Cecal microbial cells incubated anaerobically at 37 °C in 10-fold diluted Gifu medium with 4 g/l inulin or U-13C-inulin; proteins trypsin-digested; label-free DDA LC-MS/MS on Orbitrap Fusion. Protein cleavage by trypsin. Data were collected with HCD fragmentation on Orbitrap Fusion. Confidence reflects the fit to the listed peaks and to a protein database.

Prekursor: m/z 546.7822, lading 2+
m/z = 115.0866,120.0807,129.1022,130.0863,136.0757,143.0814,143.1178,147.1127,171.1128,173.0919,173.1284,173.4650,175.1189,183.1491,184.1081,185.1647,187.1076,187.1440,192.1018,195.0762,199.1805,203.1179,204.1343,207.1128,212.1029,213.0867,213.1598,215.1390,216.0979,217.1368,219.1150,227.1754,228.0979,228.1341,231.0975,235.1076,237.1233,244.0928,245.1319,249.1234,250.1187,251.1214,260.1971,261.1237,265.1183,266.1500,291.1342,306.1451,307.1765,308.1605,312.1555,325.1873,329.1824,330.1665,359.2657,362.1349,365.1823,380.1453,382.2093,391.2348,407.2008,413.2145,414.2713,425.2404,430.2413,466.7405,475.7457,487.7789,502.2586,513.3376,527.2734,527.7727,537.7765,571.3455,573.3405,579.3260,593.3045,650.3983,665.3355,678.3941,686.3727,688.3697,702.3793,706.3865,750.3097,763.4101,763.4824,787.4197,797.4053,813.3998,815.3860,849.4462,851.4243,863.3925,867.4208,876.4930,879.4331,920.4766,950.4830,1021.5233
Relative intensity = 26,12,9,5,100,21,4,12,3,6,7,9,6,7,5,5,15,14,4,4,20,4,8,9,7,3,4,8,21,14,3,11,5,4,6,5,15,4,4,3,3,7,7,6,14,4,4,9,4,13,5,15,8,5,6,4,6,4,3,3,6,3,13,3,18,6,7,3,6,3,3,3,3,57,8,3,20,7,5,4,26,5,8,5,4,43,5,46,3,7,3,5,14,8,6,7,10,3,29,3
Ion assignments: y1 (147.11), y2 (260.20), y3 (359.27), y5 (571.35), y6 (686.37), y7 (787.42), y8 (950.48), y8++ (475.75), y9 (1021.52), b2 (143.08), b3 (306.15), y1-H2O (129.10), y1-NH3 (130.09), y8-H2O++ (466.74), y9-H2O++ (502.26), a2 (115.09), p-H2O++ (537.78), int PDV (312.16), int YTD-H2O (362.13), int YTD (380.15), int PDVL (425.24), imm. Y (136.08)
Proposed peptide: AAYTDPDVLK - 0.99
Mods: none | Molecular formula: C49H77N11O17 | Calculated mass: 1091.5499 Da | Bond coverage: 8 of 9 | Stretches of unproven order: P6-D7
Looks chimeric with: TNIIHVPIGK (2+), giving y2 (204.13), b2 (216.10), b3 (329.18), y4 (414.27), y5 (513.34), b5 (579.33), y6 (650.40), b6 (678.39), y7 (763.48)